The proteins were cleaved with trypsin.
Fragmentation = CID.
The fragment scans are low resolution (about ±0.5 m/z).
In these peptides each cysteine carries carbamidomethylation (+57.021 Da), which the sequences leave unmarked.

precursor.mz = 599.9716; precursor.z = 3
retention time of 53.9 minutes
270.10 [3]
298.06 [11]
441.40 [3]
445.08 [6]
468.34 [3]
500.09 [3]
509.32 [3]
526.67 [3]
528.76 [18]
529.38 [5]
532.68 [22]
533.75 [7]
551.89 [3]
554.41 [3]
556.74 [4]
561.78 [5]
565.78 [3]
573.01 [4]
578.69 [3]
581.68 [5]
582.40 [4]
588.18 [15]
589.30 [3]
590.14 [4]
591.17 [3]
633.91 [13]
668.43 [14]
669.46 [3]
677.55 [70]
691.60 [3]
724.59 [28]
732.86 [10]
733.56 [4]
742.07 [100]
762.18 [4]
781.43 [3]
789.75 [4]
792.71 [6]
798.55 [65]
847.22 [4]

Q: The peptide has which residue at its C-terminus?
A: The residue is lysine (K).

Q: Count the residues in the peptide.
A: 15 amino acid residues.

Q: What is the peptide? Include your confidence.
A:
1. DSLESAEREINIFFK (confidence 99%)

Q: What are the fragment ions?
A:
y3: 441.40
y4: 554.41
y5: 668.43
y6: 781.43
y10^2: 633.91
y11^2: 677.55
y12^2: 742.07
y13^2: 798.55
y13^3: 532.68
b9^2: 509.32
b10^2: 565.78
y12-18^2: 732.86
b3-18: 298.06
y5 M+1: 669.46

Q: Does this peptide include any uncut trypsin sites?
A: 1; cleavage was missed after R8.

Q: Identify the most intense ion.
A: The ion observed at m/z 742.07 is y12^2. It represents the last 12 residues (ESAEREINIFFK), charge 2+.

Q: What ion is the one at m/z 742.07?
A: mz=742.07; ion=y12^2; description=the last 12 residues (ESAEREINIFFK), charge 2+

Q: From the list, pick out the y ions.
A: y3, y4, y5, y6, y10, y11, y12 and y13.